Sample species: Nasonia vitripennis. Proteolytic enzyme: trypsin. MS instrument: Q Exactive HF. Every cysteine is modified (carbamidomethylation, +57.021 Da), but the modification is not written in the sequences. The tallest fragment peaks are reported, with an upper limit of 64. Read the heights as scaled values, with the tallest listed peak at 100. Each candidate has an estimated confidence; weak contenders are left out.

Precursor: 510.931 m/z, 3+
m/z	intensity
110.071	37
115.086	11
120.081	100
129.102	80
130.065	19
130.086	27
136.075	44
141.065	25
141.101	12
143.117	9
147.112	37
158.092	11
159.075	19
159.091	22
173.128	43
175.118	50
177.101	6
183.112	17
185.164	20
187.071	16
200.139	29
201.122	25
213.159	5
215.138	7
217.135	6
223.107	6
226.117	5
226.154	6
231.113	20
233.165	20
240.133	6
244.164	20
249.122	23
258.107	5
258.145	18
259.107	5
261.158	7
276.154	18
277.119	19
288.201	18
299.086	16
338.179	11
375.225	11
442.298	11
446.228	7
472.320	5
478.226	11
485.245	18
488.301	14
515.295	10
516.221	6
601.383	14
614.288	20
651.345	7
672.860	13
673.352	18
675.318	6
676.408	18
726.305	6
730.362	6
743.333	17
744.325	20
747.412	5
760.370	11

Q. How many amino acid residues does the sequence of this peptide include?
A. 13 amino acid residues.

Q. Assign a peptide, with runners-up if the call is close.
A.
#1 ADGQDKEWLLVEK (prob. 0.99)

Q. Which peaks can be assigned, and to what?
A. 147.11 -> y1, 276.15 -> y2, 375.23 -> y3, 488.30 -> y4, 601.38 -> y5, 672.86 -> y11^2, 730.36 -> y12^2, 187.07 -> b2, 744.33 -> b7, 129.10 -> y1-18, 130.09 -> y1-17, 258.15 -> y2-18, 726.31 -> b7-18, 159.08 -> a2, 159.09 -> immonium W

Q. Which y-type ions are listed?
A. y1, y2, y3, y4, y5, y11 and y12.

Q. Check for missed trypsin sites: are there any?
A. n = 1; after K6.

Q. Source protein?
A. Reticulocalbin-3 (100119859, A0A7M7G4Z8), residues 234 to 246.

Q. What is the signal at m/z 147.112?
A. The peak at m/z 147.112 is y1: the last residue (K), charge 1+.